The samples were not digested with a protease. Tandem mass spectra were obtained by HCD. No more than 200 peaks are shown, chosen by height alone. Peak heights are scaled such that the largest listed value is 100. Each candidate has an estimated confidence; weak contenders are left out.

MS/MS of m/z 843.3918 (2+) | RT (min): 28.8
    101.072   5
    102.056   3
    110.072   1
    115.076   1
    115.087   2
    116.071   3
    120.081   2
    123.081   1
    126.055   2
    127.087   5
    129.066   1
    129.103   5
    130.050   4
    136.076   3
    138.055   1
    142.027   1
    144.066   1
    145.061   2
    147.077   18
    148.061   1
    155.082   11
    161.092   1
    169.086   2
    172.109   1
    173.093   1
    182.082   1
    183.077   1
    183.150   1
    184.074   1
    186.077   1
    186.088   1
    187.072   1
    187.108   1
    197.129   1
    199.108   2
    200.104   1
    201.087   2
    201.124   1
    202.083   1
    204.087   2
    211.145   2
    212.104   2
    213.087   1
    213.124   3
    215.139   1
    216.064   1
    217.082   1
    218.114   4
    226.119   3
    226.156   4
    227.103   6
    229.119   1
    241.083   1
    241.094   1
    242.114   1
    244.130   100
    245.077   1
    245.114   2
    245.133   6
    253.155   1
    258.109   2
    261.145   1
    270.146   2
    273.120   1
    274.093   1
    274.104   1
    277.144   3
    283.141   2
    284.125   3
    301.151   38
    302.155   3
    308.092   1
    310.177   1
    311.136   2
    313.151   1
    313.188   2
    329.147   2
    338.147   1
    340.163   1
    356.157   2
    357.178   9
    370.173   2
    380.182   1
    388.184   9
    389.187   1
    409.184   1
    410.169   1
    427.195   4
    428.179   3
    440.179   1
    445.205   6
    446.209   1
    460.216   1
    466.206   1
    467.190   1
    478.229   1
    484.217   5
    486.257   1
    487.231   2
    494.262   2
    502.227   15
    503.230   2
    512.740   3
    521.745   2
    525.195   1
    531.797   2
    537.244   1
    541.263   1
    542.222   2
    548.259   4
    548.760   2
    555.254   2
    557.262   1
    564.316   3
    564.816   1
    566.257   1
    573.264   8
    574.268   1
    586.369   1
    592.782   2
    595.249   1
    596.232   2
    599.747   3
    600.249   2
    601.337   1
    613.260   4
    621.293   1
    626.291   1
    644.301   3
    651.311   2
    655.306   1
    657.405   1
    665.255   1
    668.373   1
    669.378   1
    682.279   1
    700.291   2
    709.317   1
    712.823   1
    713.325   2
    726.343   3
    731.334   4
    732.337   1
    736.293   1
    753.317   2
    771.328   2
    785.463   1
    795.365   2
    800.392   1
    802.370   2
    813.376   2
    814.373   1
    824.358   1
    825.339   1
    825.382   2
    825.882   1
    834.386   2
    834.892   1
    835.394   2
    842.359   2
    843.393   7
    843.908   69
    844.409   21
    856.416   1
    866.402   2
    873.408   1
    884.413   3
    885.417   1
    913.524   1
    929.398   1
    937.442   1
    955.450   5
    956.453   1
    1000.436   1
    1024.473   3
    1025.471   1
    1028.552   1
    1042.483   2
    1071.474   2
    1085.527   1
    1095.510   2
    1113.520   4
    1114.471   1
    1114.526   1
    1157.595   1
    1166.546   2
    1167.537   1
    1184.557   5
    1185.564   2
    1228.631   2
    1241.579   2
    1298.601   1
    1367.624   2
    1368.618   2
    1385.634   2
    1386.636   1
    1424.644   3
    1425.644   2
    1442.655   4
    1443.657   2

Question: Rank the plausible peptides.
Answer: LPGGTDNASAASAAGGSGPQ
P(correct): 99%

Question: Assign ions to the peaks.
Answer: Imm-Q at 101.072 | internal-PG-CO at 127.087 | y1-H2O at 129.066 | y1-NH3 at 130.050 | internal-GS at 145.061 | y1 at 147.077 | internal-PG at 155.082 | a2 at 183.150 | internal-GGS-H2O at 184.074 | internal-NA at 186.088 | internal-AAG at 200.104 | internal-GGS at 202.083 | b2 at 211.145 | internal-PGG at 212.104 | internal-TD at 217.082 | y2-H2O at 226.119 | y2-NH3 at 227.103 | internal-SGP at 242.114 | y2 at 244.130 | y2 iso1 at 245.133 | internal-NAS at 273.120 | internal-GTD at 274.104 | y3-H2O at 283.141 | y3-NH3 at 284.125 | y3 at 301.151 | y3 iso1 at 302.155 | internal-PGGT at 313.151 | y4-H2O at 370.173 | y4 at 388.184 | y4 iso1 at 389.187 | y5-H2O at 427.195 | y5-NH3 at 428.179 | y5 at 445.205 | y5 iso1 at 446.209 | y6-H2O at 484.217 | y6 at 502.227 | y6 iso1 at 503.230 | b6 at 541.263 | internal-PGGTDN at 542.222 | y7-H2O at 555.254 | y7 at 573.264 | y7 iso1 at 574.268 | y8-H2O at 626.291 | y8 at 644.301 | b7 at 655.306 | b8-NH3 at 709.317 | y9-H2O at 713.325 | b8 at 726.343 | y9 at 731.334 | y9 iso1 at 732.337 | b9-H2O at 795.365 | y10 at 802.370 | b9 at 813.376 | b9 iso1 at 814.373 | prec-H2O²⁺ at 834.386 | prec-H2O²⁺ iso1 at 834.892 | prec-H2O²⁺ iso2 at 835.394 | prec²⁺ at 843.393 | a10 at 856.416 | b10-H2O at 866.402 | y11 at 873.408 | b10 at 884.413 | b10 iso1 at 885.417 | b11-H2O at 937.442 | b11 at 955.450 | b11 iso1 at 956.453 | b12-H2O at 1024.473 | b12-H2O iso1 at 1025.471 | b12 at 1042.483 | a13 at 1085.527 | b13-H2O at 1095.510 | b13 at 1113.520 | b13 iso1 at 1114.526 | b14-H2O at 1166.546 | b14 at 1184.557 | b14 iso1 at 1185.564 | b15 at 1241.579 | b16 at 1298.601 | b17-H2O at 1367.624 | b17-H2O iso1 at 1368.618 | b17 at 1385.634 | b17 iso1 at 1386.636 | b18-H2O at 1424.644 | b18-H2O iso1 at 1425.644 | b18 at 1442.655 | b18 iso1 at 1443.657

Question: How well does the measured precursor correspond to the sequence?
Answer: The calculated m/z equals 843.3899; accordingly, the error equals +2.2 ppm.

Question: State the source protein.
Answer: Neuronal pentraxin receptor (Nptxr, Q99J85), residues 36 to 55.